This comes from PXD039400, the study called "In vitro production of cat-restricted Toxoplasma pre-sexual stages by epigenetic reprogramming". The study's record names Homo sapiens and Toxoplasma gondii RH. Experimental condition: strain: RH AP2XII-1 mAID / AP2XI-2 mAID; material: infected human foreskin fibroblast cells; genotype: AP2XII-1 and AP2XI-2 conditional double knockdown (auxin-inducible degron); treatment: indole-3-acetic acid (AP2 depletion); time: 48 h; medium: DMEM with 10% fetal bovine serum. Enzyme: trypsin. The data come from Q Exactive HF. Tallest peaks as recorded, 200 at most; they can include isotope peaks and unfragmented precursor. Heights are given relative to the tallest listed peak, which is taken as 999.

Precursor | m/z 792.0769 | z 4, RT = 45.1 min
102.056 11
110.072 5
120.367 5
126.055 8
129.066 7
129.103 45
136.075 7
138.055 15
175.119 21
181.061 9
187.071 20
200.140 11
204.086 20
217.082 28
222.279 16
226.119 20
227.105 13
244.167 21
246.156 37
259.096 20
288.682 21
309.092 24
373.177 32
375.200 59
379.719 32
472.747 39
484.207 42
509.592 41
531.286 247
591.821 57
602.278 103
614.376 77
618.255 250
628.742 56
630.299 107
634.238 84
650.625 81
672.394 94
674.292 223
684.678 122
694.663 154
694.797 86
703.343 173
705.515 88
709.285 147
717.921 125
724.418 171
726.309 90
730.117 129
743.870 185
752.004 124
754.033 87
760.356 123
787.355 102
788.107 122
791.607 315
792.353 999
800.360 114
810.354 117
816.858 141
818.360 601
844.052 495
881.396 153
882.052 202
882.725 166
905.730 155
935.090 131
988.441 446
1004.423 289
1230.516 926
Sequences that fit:
  DEKEEESGEGDEGETAKDPEGEDGDGVEAR, highly likely, 90%
PTMs: none
Chemical formula: C123H189N35O63
Error: +3.9 ppm
Share of listed intensity explained: 28%
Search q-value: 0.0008
Source protein: Uncharacterized protein (BN1205_031280, V4Z6Z0)
Order taken from the database: D1-K3, E4-D18, P19-E20, G21-E22, G24-D25, G26-V27
Labelled peaks: 1230.516: y12, 818.360: y8, 1004.423: y10, 531.286: y5, 703.343: y7, 800.360: y8-H2O, 375.200: y3, 484.207: b4-H2O, 246.156: y2, 373.177: b3, 217.082: a2, 175.119: y1, 102.056: imm. E